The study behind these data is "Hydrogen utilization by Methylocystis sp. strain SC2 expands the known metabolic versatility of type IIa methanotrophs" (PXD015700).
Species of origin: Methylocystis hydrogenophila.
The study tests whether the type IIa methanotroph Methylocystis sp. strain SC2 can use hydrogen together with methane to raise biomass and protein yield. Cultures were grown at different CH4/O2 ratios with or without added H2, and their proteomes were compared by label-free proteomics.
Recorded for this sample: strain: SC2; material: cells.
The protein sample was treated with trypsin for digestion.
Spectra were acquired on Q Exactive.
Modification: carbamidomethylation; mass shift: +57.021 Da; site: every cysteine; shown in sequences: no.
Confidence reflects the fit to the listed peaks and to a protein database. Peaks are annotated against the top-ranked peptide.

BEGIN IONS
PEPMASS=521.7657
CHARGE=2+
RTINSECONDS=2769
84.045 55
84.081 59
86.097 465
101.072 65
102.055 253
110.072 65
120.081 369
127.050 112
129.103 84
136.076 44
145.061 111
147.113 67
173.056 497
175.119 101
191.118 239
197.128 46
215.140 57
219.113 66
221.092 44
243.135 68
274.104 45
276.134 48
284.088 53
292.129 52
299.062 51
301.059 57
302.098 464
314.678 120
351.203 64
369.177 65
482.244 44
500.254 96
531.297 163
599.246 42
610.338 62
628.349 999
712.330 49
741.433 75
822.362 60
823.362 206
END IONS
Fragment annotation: y6+ at 628.349, b2+ at 173.056, imm L/I at 86.097, b3+ at 302.098, imm E at 102.055, y5+ at 531.297, y6++ at 314.678, a2+ at 145.061, y1-H2O+ at 129.103, y7+ at 741.433, internal EL at 243.135, y1+ at 147.113, internal PPGV at 351.203, imm K-NH3 at 84.081, internal EL-CO at 215.140, imm E-H2O at 84.045, b3-H2O+ at 284.088, a3+ at 274.104, internal PPGVM at 482.244
Possible identities:
#1 GDELPPGVMK (almost certain, 99%)
Molecular formula: C45H75N11O15S
Precursor mass error: +0.4 ppm
Share of listed intensity explained: 66%
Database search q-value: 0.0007
Measured neutral mass: 1041.517 Da
Stretches of unproven order: G1-D2, P6-M9